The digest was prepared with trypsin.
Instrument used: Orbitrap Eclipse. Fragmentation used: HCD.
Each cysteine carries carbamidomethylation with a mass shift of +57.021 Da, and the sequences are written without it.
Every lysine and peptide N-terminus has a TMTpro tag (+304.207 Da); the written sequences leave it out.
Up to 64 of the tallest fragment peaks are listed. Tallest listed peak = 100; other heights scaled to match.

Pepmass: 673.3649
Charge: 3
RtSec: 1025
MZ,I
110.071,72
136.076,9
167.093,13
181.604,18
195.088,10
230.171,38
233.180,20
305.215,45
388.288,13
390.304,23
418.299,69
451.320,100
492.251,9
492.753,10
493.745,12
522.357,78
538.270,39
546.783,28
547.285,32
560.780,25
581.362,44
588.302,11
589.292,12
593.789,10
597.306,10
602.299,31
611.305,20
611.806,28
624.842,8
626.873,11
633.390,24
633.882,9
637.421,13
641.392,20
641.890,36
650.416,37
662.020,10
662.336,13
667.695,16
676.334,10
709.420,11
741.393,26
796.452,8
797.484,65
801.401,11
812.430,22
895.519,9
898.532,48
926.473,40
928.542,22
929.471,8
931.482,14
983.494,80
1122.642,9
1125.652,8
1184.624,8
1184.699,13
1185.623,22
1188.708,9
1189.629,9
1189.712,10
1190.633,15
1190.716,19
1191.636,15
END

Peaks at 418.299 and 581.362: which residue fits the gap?
Spacing 163.063 -> tyrosine (Y), residue mass 163.063.

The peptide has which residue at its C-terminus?
Lysine, K.

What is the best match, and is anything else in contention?
LYCANGHTFQAK, probability 0.99

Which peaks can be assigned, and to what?
110.071 is imm(H) | 136.076 is imm(Y) | 167.093 is int(GH-CO) | 195.088 is int(GH) | 305.215 is intact tag | 390.304 is a1 | 418.299 is b1 | 451.320 is y1 | 522.357 is y2 | 560.780 is b7(2+) | 581.362 is b2 | 602.299 is b8-H2O(2+) | 611.305 is b8(2+) | 611.806 is b8(2+) 13C | 633.390 is y3-NH3 | 650.416 is y3 | 667.695 is precursor-NH3(3+) | 741.393 is b3 | 797.484 is y4 | 812.430 is b4 | 898.532 is y5 | 926.473 is b5 | 983.494 is b6 | 1189.629 is y8-NH3

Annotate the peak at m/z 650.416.
What appears at m/z 650.416 is y3, namely the last 3 residues (QAK), charge 1+.

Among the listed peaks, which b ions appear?
b1, b2, b3, b4, b5, b6, b7 and b8.

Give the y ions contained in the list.
y1, y2, y3, y4 and y5.